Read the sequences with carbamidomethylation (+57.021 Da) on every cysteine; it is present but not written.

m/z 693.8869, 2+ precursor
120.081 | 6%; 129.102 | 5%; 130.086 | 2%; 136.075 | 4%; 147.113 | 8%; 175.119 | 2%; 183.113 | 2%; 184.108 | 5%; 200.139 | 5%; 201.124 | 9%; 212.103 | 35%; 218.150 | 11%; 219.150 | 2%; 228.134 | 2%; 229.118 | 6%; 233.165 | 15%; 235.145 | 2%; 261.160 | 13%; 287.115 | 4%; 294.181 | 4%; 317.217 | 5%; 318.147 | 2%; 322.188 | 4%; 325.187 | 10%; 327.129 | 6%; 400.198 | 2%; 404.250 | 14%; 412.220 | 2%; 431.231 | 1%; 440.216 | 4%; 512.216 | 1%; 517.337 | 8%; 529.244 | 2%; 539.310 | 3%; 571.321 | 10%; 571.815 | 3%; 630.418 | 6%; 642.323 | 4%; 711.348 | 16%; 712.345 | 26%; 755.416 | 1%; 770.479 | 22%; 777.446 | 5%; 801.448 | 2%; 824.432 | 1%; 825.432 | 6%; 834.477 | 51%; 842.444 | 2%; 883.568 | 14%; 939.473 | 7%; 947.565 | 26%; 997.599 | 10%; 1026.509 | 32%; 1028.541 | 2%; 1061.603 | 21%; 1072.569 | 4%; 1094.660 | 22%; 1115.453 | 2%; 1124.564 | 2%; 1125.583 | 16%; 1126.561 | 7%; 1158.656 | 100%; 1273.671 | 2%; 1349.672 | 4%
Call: LDPNLGM[Oxidation]ILSVAK (50%); IDPNLGM[Oxidation]ILSVAK (50%)
Precursor neutral mass: 1385.759 Da
Fragment matches (top candidate):
  1158.656 y11
  834.477 y8
  212.103 PN internal
  947.565 y9
  770.479 y8-CH4SO
  1094.660 y11-CH4SO
  1061.603 y10
  404.250 y4
  218.150 y2
  997.599 y10-CH4SO
  571.321 y11-NH3^2+
  325.187 PNL internal
  201.124 a2
  517.337 y5
  147.113 y1
  229.118 b2
  630.418 y6
  327.129 DPN internal
  129.102 y1-H2O
  200.139 y2-H2O
  777.446 y7
  184.108 PN-CO internal
  317.217 y3
  642.323 PNLGM[Oxidation]I internal
  440.216 b4
  228.134 NL internal
  318.147 LGM[Oxidation] internal
  130.086 y1-NH3
  529.244 PNLGM[Oxidation] internal
  412.220 a4
  1273.671 y12
  431.231 LGM[Oxidation]I internal

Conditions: Species in the dataset: Spodoptera frugiperda and Trichoplusia ni. Conditions of this sample: strain: High Five; material: cells; extract: tryptic peptides, high pH reversed-phase prefractionated; method: MaxQuant Andromeda peak list, HCD FTMS. Cleaved with trypsin. Fragments with a clear isotope pattern were recalculated as singly charged ions.